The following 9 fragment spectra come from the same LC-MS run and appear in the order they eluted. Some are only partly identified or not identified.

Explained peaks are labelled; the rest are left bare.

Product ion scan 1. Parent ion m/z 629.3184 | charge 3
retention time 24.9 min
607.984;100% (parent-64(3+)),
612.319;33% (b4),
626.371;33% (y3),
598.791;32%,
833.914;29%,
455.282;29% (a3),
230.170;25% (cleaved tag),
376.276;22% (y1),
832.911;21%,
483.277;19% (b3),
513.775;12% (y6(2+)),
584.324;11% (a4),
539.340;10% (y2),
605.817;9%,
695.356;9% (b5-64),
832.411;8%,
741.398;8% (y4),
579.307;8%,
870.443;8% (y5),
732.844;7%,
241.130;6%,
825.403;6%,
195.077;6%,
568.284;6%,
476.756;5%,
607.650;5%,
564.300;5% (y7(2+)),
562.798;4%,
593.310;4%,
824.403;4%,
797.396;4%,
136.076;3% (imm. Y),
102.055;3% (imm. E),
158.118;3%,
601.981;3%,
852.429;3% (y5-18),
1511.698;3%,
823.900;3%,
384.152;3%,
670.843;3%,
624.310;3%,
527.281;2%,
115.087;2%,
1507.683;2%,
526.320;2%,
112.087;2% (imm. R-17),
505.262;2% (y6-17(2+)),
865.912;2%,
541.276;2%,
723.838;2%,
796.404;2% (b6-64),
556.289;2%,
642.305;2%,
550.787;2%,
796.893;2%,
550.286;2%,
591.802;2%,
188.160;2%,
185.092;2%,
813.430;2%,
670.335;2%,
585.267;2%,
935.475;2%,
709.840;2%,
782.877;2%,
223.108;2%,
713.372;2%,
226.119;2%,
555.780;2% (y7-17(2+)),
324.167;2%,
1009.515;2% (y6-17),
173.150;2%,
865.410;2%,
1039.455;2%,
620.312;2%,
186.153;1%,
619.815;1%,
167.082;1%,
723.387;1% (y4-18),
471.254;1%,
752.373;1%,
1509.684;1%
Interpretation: [+229.1629]-D[-18.0106]GVEM[+15.9949]TREDSYK[+229.1629]
How sure: very likely
Chemical formula: C74[13C]8H130N18[15N]2O28S; Theoretical neutral mass: 1884.9293 Da; Explained intensity: 58%; Precursor neutral mass: 1884.933 Da

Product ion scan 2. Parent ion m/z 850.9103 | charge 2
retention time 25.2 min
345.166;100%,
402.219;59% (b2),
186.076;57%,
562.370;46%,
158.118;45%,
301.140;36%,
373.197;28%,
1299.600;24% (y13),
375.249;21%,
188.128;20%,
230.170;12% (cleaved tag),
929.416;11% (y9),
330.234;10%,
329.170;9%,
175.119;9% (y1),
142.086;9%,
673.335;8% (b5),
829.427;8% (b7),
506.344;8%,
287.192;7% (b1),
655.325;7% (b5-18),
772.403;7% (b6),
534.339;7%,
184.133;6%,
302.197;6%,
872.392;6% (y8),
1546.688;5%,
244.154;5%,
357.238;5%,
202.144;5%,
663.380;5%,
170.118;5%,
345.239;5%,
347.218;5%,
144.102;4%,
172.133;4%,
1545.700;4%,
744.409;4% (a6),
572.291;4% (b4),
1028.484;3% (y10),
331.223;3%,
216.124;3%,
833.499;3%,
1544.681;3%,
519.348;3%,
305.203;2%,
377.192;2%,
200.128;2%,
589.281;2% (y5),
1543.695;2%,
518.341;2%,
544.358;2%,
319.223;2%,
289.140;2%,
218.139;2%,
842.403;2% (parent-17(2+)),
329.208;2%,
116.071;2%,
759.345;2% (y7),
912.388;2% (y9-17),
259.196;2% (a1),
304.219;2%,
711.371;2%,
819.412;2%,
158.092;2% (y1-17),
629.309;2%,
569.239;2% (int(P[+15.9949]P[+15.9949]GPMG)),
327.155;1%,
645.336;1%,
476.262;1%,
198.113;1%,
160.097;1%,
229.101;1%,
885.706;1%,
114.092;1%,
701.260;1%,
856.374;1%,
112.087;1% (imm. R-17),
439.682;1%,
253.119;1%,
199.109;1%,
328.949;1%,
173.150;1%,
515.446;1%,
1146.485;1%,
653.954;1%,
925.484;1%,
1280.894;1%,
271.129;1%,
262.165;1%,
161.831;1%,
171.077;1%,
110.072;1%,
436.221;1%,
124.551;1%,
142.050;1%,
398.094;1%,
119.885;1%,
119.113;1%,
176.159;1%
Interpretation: [+229.1629]-GDP[+15.9949]GTVGP[+15.9949]P[+15.9949]GPMGER
How sure: toss-up
Could also be: [+229.1629]-GDP[+15.9949]GTVGP[+15.9949]PGPM[+15.9949]GER [long shot]
Precursor neutral mass: 1699.806 Da

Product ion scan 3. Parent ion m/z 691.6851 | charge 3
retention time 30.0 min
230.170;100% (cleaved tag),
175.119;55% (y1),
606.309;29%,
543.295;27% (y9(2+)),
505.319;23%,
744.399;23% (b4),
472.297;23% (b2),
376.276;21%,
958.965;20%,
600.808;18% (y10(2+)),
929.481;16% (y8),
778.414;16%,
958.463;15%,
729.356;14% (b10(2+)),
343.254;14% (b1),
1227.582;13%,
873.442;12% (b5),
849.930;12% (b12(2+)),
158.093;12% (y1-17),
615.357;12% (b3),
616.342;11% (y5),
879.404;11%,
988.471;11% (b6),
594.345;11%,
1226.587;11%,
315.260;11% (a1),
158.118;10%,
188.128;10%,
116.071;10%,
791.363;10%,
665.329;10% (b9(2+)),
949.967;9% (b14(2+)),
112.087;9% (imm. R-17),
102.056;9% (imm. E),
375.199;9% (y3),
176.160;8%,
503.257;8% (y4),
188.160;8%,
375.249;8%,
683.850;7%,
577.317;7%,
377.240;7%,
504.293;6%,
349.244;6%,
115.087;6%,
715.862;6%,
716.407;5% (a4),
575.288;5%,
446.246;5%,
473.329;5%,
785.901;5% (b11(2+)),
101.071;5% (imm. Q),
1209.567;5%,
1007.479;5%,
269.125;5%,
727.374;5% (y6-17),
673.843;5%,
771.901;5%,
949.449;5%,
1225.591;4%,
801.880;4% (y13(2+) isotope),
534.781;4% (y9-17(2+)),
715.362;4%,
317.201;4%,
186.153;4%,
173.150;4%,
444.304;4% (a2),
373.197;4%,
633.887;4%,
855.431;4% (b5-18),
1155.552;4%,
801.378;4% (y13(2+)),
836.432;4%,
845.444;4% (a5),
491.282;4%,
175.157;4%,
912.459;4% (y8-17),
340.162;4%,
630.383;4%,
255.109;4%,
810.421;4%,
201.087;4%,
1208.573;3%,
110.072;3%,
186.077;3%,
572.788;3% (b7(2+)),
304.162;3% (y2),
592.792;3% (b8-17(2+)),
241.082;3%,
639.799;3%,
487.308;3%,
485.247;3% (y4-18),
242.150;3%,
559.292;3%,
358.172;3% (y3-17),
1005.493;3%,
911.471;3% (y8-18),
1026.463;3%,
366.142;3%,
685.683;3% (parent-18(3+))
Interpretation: [+229.1629]-LEE[+14.0157]EEDRGQQLQAER
How sure: very likely
Chemical formula: C82[13C]4H142N25[15N]O33; Theoretical neutral mass: 2072.0337 Da; Explained intensity: 54%; Precursor neutral mass: 2072.033 Da

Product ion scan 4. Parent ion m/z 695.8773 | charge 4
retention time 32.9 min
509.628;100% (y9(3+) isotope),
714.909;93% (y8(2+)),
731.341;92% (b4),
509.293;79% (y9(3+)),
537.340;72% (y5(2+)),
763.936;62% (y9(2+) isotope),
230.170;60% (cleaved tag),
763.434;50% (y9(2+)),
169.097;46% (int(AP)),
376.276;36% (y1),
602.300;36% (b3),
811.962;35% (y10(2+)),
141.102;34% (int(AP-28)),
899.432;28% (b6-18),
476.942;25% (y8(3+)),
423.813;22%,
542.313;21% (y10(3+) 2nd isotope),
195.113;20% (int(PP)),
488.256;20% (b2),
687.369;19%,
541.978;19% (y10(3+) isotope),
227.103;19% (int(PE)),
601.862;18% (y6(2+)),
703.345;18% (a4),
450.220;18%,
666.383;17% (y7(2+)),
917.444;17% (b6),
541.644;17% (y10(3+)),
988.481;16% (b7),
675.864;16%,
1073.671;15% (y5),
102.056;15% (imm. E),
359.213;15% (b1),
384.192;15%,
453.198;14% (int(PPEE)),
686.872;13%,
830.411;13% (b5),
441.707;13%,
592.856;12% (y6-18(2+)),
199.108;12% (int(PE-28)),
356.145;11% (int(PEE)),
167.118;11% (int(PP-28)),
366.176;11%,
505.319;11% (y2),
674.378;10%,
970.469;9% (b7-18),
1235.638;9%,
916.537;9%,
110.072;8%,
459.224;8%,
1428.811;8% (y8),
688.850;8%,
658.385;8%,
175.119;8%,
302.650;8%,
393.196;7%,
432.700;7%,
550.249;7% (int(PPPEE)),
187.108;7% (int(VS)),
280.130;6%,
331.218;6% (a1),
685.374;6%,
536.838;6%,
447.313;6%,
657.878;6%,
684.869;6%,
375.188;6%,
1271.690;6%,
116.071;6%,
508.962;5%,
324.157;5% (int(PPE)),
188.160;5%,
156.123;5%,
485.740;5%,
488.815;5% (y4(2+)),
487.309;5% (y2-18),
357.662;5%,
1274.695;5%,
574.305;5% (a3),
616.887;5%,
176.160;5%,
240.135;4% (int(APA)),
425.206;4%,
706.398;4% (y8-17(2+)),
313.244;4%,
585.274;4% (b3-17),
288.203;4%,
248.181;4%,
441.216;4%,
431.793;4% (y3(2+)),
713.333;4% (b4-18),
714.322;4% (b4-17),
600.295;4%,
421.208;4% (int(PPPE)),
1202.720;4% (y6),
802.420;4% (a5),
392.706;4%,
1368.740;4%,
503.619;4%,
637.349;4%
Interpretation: [+229.1629]-EENEVSAPAPPPEEPNK[+229.1629]EK[+229.1629] isolated at M+2
How sure: near certain
Chemical formula: C113[13C]12H199N26[15N]3O41; Theoretical neutral mass: 2777.4692 Da; Explained intensity: 79%; Precursor neutral mass: 2779.480 Da (M+2 peak)

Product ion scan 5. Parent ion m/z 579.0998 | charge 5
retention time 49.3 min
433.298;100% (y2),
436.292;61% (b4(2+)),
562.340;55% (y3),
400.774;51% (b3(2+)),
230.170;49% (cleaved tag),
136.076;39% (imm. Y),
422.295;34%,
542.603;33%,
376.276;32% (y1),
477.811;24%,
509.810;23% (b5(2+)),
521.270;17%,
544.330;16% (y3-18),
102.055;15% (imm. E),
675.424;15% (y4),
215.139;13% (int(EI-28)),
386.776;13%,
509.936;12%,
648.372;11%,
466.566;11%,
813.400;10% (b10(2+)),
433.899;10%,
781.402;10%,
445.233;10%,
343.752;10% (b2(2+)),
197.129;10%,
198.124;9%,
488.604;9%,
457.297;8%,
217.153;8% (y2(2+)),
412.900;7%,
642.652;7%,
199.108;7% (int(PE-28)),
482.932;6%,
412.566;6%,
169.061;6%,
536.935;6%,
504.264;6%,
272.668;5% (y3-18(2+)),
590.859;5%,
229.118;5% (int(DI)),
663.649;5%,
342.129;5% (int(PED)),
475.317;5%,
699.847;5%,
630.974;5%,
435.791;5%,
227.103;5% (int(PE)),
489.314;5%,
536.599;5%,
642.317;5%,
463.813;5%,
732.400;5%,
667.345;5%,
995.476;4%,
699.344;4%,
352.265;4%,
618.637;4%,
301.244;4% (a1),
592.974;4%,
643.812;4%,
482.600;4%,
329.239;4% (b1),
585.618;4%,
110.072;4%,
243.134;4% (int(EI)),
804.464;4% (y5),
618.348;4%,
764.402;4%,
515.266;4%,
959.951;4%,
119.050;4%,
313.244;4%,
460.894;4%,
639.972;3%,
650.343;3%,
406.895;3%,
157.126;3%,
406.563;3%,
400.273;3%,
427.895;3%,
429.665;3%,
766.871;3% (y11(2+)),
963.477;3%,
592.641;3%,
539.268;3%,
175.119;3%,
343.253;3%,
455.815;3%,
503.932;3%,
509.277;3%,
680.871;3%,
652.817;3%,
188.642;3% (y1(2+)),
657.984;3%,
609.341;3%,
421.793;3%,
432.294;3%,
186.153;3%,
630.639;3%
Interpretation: [+229.1629]-VK[+229.1629]NAM[+15.9949]PEDIDEYAVEIEGK[+229.1629], carrying a calcium ion in place of two protons (+37.947 Da) at an undetermined site
How sure: very likely
Precursor neutral mass: 2890.463 Da

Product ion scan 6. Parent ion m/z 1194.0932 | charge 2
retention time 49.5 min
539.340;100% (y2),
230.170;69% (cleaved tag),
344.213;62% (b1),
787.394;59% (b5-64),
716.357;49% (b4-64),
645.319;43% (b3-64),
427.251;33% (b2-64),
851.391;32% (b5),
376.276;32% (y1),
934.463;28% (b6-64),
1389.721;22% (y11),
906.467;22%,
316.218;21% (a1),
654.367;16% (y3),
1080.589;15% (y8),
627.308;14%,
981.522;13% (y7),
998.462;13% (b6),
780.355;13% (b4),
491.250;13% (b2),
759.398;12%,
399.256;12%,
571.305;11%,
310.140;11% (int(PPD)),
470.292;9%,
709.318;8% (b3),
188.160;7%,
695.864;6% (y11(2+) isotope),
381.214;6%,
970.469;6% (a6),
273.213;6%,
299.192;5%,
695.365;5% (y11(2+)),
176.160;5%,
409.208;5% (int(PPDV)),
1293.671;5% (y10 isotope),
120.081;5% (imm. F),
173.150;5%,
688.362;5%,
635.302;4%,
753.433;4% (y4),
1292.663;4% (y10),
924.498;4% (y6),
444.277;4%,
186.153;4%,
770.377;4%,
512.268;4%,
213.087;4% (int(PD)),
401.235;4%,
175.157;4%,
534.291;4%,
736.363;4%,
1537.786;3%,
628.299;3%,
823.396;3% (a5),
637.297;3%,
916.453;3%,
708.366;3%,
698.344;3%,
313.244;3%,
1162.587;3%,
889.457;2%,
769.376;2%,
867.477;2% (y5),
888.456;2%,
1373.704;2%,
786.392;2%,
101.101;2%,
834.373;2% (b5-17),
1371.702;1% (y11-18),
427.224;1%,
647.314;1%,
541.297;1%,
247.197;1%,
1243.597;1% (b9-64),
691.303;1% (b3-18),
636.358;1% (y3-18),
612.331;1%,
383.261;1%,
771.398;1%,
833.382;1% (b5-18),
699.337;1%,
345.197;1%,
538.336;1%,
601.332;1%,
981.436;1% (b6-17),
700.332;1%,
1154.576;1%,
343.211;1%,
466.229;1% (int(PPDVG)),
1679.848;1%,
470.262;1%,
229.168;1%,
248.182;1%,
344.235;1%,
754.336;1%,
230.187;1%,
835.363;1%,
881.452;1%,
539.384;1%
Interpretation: [+229.1629]-NM[+15.9949]W[+31.9898]AAFPPDVGGNVDYK[+229.1629]
How sure: very likely
Chemical formula: C102[13C]8H161N23[15N]2O32S; Theoretical neutral mass: 2386.1669 Da; Explained intensity: 77%; Precursor neutral mass: 2386.172 Da

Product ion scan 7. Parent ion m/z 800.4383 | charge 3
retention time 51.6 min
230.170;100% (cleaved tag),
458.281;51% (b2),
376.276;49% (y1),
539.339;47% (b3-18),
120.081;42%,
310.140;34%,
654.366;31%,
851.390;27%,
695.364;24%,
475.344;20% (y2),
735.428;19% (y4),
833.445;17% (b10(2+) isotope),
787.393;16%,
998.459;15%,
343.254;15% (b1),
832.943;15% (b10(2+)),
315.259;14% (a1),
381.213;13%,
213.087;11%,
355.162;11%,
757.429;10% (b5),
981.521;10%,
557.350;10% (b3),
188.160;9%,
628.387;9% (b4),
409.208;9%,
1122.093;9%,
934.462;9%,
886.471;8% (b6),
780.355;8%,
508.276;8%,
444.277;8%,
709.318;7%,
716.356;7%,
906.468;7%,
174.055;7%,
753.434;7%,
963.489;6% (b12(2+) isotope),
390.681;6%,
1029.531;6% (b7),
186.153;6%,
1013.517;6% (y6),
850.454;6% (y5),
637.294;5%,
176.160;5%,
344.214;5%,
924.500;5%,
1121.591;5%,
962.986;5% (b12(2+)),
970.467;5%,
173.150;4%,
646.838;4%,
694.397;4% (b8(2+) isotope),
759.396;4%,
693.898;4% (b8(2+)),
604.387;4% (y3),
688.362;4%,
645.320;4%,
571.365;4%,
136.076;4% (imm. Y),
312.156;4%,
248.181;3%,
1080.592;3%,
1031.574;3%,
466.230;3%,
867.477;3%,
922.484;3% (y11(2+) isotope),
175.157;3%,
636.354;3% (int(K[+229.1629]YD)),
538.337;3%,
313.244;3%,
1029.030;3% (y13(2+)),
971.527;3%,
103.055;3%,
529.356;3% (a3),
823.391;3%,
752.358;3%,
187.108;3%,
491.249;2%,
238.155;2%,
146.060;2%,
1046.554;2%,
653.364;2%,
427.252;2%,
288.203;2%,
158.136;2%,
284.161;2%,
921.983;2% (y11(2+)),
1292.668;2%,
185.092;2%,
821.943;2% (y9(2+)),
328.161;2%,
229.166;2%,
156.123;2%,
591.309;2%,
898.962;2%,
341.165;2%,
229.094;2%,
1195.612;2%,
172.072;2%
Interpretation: [+229.1629]-IDVAEEE[+14.0157]K[+229.1629]YDMEVK[+229.1629]
How sure: very likely
Could also be: [+229.1629]-IDVAEE[+14.0157]EK[+229.1629]YDMEVK[+229.1629] [long shot]
Chemical formula: C98[13C]12H178N19[15N]3O34S; Theoretical neutral mass: 2398.2910 Da; Explained intensity: 48%; Precursor neutral mass: 2398.293 Da

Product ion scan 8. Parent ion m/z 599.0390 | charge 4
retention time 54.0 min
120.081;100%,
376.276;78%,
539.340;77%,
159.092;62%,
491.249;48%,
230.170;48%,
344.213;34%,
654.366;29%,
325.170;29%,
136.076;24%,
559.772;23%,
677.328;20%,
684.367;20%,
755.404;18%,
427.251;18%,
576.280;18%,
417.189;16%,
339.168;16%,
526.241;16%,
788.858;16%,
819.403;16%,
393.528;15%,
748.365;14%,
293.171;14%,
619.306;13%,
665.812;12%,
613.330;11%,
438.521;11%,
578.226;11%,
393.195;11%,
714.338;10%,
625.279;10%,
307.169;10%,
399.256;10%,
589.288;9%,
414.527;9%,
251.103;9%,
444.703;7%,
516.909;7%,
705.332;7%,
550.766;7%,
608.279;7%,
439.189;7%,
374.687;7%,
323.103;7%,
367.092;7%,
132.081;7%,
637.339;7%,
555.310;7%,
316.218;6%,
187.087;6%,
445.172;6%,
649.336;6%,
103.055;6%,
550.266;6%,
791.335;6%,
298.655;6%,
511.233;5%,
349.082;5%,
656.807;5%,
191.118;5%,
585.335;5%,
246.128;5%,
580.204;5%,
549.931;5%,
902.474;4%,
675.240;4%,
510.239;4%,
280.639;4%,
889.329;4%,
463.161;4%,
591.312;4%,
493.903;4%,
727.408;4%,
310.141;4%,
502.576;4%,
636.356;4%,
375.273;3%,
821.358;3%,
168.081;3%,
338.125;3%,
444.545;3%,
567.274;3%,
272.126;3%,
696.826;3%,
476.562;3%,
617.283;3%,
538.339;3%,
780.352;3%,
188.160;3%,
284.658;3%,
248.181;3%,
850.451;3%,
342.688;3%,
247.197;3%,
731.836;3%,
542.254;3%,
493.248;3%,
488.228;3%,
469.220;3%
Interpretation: none found
Precursor neutral mass: 2392.127 Da

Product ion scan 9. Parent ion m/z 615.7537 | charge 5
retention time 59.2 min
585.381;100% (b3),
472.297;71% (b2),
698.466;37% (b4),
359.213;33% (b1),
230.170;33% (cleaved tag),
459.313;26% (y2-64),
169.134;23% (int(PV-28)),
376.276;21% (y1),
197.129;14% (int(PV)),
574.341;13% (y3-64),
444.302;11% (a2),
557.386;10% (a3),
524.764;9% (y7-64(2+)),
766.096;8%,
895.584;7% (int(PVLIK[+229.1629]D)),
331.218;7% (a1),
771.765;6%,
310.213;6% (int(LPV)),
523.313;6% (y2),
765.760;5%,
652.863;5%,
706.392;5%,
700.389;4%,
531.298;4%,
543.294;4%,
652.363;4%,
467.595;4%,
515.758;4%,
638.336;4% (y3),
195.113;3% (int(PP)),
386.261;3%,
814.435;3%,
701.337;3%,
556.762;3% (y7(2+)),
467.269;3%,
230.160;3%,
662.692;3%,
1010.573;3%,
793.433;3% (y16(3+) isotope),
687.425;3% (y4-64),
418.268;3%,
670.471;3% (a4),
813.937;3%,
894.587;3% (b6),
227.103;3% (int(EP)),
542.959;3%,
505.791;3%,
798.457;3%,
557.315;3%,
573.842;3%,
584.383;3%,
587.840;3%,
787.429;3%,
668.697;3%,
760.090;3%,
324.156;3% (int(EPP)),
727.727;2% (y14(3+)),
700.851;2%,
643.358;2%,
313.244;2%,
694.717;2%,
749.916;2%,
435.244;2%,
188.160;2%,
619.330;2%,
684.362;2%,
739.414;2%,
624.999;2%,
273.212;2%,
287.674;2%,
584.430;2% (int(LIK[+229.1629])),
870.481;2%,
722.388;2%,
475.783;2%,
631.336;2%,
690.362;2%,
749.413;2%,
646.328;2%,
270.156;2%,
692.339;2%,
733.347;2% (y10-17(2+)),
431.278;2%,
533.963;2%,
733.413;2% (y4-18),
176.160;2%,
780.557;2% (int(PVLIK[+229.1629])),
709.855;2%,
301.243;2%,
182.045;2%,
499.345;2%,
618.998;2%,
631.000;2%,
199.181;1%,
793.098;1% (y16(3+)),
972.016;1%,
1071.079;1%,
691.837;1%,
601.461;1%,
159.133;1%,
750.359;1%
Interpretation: [+229.1629]-ELLLPVLIK[+229.1629]DQLEPPEIDM[+15.9949]K[+229.1629] and a calcium ion in place of two protons (+37.947 Da), position not fixed by the fragments
How sure: toss-up
Precursor neutral mass: 3073.732 Da

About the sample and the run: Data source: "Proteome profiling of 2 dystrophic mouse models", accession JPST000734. Origin (species): Mus musculus. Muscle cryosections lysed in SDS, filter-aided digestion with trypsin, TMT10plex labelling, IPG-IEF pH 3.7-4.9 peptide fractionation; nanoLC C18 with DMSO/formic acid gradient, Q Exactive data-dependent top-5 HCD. Sample details: strain: C57BL/6 background; material: tibialis anterior muscle; health: mixed: healthy and Duchenne muscular dystrophy models; time: 16 weeks of age; multiplexed genotypes: wild type, mdx, mdx52 (3 mice each); fraction: IEF fraction 31. Digestion: trypsin. Instrument and fragmentation method: Q Exactive, HCD.